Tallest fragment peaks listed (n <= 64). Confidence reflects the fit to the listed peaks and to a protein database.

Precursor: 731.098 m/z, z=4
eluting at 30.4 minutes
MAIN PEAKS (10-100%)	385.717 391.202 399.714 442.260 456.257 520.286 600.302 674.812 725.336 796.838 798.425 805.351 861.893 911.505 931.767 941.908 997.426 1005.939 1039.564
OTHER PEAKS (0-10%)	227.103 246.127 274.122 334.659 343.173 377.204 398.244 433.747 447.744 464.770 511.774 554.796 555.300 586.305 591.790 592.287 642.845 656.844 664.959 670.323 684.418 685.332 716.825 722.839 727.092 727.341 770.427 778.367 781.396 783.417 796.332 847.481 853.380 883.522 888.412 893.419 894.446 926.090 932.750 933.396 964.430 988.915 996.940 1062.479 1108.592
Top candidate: KDNRGNLLQC[Carbamidomethyl]IC[Carbamidomethyl]TGNGRGEWKC[Carbamidomethyl]ER [99%]
Modifications: carbamidomethylation on C10, carbamidomethylation on C12 and carbamidomethylation on C22 | Chemical formula: C117H193N43O39S3 | Calculated mass: 2920.3603 Da | Share of listed intensity explained: 76% | Backbone bonds with an ion: 13 of 23 | Order taken from the database: N3-N6, G14-R17, G18-E19, K21-R24
Identified fragments:
227.103  b2-NH3
246.127  C[Carbamidomethyl]I-CO internal
274.122  C[Carbamidomethyl]I internal
334.659  b6-NH3²⁺
343.173  b6²⁺
391.202  b7-NH3²⁺
399.714  b7²⁺
447.744  b8-NH3²⁺
456.257  b8²⁺
511.774  b9-NH3²⁺
520.286  b9²⁺
591.790  b10-NH3²⁺
592.287  y4
600.302  b10²⁺
656.844  b11²⁺
674.812  y11²⁺
685.332  b6
716.825  y12-NH3²⁺
725.336  y12²⁺
770.427  a7
778.367  y5
781.396  b7-NH3
796.838  y13-NH3²⁺
798.425  b7
805.351  y13²⁺
853.380  y14-NH3²⁺
861.893  y14²⁺
893.419  y22³⁺
911.505  b8
931.767  y23³⁺
933.396  y15-NH3²⁺
941.908  y15²⁺
964.430  y7
996.940  y16-H2O²⁺
997.426  y16-NH3²⁺
1005.939  y16²⁺
1039.564  b9
1062.479  y17²⁺

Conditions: The sample was taken from Homo sapiens. Conditions of this sample: strain: primary adipose-derived stem cells; medium: StemPro E8 serum- and albumin-free medium; time: 24 h preconditioning; method: nanoUPLC C18 reversed phase, Q Exactive Plus, positive mode, label-free. The protease here was trypsin. Precursors were fragmented using HCD.